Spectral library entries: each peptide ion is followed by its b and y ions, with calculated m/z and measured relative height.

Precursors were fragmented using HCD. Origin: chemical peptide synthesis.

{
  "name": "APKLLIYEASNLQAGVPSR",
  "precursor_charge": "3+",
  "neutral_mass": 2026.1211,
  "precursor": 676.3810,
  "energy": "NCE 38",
  "mass": [169.097, 175.119, 180.106, 258.150, 262.151, 297.192, 359.204, 410.276, 458.272, 464.779, 515.294, 523.360, 586.331, 636.444, 714.389, 799.508, 827.473, 928.550, 941.516, 999.587, 1028.548, 1086.619, 1099.585, 1200.662],
  "h": [11, 37, 3, 11, 8, 9, 56, 12, 8, 4, 68, 19, 100, 30, 59, 10, 16, 13, 5, 5, 11, 4, 7, 6],
  "label": ["b2", "y1", "y3^2", "y5^2", "y2", "b3", "y3", "b4", "y4", "b8^2", "y5", "b5", "y6", "b6", "y7", "b7", "y8", "b8", "y9", "b9", "y10", "b10", "y11", "b11"]
}

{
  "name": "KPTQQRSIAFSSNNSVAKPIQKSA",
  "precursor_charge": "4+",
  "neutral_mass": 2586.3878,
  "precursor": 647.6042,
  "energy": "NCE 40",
  "mass": [177.087, 226.155, 305.182, 322.192, 413.730, 433.241, 470.272, 505.791, 546.325, 550.293, 579.325, 622.841, 643.377, 723.378, 771.472, 780.400, 823.916, 842.509, 908.969, 941.578, 1010.574, 1157.643],
  "h": [75, 77, 67, 14, 13, 47, 26, 64, 10, 8, 55, 39, 100, 86, 13, 61, 23, 30, 11, 11, 18, 8],
  "label": ["y2", "b2", "y3", "y6^2", "b7^2", "y4", "b8^2", "b9^2", "y5", "y16^3", "b10^2", "b11^2", "y6", "b13^2", "y7", "b14^2", "b15^2", "y8", "b17^2", "y9", "b9", "b10"]
}

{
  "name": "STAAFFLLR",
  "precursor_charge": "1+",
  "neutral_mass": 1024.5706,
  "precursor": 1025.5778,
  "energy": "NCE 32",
  "mass": [175.119, 331.161, 478.230, 548.355, 625.298, 738.382],
  "h": [100, 42, 41, 15, 29, 9],
  "label": ["y1", "b4", "b5", "y4", "b6", "b7"]
}